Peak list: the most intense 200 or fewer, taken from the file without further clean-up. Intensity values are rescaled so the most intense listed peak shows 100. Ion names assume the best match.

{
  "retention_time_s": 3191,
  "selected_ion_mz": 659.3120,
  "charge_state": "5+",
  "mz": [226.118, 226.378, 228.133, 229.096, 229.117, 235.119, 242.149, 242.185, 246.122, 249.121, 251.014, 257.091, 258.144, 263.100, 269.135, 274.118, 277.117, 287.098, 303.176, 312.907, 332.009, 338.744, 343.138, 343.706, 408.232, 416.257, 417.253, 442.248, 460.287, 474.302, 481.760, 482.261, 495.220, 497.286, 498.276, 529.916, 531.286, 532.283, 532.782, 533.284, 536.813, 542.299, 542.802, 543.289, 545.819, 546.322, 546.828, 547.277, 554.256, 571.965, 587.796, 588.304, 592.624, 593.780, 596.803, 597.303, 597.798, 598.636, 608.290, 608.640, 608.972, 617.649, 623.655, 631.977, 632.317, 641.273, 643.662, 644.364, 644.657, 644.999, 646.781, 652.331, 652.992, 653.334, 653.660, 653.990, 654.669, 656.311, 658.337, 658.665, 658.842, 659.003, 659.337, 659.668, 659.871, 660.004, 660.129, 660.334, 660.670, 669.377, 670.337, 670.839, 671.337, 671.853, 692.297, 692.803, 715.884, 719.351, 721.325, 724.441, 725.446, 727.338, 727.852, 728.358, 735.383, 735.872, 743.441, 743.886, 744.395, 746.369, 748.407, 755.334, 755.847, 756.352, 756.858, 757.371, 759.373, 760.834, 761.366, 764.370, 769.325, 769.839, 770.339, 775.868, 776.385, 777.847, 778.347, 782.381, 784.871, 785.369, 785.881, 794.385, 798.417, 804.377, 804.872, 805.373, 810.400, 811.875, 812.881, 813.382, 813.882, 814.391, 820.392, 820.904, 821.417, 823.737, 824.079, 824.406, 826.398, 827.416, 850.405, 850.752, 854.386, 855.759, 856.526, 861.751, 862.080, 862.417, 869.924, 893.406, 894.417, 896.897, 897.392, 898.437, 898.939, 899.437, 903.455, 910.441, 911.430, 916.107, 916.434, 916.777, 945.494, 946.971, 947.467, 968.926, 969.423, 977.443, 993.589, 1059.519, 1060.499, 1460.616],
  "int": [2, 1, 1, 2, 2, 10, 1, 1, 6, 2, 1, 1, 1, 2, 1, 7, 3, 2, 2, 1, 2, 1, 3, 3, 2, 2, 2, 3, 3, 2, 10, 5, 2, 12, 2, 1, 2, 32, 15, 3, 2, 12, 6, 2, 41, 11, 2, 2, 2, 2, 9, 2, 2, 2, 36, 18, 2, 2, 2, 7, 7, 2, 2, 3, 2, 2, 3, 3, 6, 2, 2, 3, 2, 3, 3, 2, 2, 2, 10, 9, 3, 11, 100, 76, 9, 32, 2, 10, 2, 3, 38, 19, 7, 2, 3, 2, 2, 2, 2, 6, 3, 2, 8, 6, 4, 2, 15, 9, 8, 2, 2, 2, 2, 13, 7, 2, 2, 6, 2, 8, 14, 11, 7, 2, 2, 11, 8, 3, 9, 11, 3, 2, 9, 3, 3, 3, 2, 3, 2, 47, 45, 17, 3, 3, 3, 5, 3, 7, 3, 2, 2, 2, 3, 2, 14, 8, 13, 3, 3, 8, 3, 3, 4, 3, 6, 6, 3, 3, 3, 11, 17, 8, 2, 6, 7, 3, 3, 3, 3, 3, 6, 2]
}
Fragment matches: 303.18 y2; 343.71 y5++; 408.23 y6++; 481.76 y7++; 532.28 y8++; 596.80 y9++; 670.34 y10++; 727.85 y11++; 756.35 y12++; 784.87 y13++; 813.38 y14++; 869.92 y15++; 898.44 y16++; 946.97 y17++; 823.74 y22+++; 861.75 y23+++; 916.11 y24+++; 274.12 b2; 777.85 b13++; 977.44 b18++; 442.25 y3-NH3; 669.38 y5-NH3; 798.42 y6-NH3; 945.49 y7-NH3; 587.80 y9-H2O++; 719.35 y11-NH3++; 775.87 y13-H2O++; 804.38 y14-H2O++; 343.14 b3-H2O; 692.30 b11-NH3++; 769.33 b13-NH3++; 854.39 b15-NH3++; 968.93 b18-NH3++; 246.12 a2; 228.13 int NL; 249.12 int TF; 263.10 int DF; 277.12 int FE; 287.10 int GGGD; 482.26 y7++ isotope; 532.78 y8++ isotope; 533.28 y8++ 2nd isotope; 597.30 y9++ isotope; 670.84 y10++ isotope; 671.34 y10++ 2nd isotope; 692.80 b11-NH3++ isotope; 728.36 y11++ isotope; 756.86 y12++ isotope; 778.35 b13++ isotope; 785.37 y13++ isotope; 804.87 y14-H2O++ isotope; 805.37 y14-H2O++ 2nd isotope; 813.88 y14++ isotope; 814.39 y14++ 2nd isotope; 824.08 y22+++ isotope; 824.41 y22+++ 2nd isotope; 862.08 y23+++ isotope; 862.42 y23+++ 2nd isotope; 898.94 y16++ isotope; 899.44 y16++ 2nd isotope; 916.43 y24+++ isotope; 947.47 y17++ isotope; 969.42 b18-NH3++ isotope
Ranked matches:
#1 WSSWYNGHRPEPGLGGGDFETFENLRQR, 99%
Modifications: none; Calculated mass: 3291.5235 Da; Precursor error: +0.0 ppm; Share of listed intensity explained: 46%; Backbone bonds with an ion: 18 of 27; Observed mass: 3291.524 Da

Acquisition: The sample analysed here came from Homo sapiens. The sample: material: urine; method: MStern blot, Q Exactive, 75 min gradient, DDA. Digestion enzyme: trypsin. Precursors were fragmented using HCD.